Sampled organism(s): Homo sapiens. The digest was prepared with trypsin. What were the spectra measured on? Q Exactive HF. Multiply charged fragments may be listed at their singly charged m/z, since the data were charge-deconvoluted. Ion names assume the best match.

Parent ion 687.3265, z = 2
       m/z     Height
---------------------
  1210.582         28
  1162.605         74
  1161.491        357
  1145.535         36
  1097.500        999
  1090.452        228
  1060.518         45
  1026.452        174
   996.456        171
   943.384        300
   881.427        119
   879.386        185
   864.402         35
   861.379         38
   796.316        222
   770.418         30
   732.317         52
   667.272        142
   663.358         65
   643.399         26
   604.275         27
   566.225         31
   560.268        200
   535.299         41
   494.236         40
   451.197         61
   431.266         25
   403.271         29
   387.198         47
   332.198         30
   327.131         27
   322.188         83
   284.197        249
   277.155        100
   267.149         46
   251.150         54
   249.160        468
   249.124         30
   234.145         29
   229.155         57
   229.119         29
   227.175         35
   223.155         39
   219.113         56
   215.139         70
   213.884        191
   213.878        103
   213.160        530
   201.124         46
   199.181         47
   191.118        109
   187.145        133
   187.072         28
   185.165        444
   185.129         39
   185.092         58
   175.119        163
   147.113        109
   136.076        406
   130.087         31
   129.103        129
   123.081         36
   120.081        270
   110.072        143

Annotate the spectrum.
175.119: y1; 451.197: y3; 566.225: y4; 667.272: y5; 796.316: y6; 943.384: y7; 1090.452: y8; 1161.491: y9; 213.160: b2; 284.197: b3; 431.266: b4; 387.198: y3-CH4SO; 732.317: y6-CH4SO; 879.386: y7-CH4SO; 1026.452: y8-CH4SO; 1210.582: y10-CH4SO; 185.165: a2; 403.271: a4; 332.198: LAF internal; 120.081: imm(F)

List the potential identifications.
VLAFFETDM(ox)ER
How sure: very strong

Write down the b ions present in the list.
b2, b3 and b4.